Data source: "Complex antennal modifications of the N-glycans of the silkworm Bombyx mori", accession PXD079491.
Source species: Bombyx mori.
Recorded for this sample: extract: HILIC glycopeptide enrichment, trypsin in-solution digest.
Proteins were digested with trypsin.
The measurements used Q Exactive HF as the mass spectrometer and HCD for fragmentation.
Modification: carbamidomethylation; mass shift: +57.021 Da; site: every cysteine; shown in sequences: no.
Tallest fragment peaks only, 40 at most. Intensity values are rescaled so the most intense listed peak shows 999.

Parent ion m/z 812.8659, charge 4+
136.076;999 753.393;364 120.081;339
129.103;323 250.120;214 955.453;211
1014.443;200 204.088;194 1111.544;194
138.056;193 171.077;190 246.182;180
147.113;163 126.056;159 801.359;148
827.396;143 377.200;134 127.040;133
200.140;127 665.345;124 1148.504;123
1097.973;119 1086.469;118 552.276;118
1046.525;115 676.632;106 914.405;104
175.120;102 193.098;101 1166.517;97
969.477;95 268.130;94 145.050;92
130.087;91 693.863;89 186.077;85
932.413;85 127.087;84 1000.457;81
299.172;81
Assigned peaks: none
Best match: unknown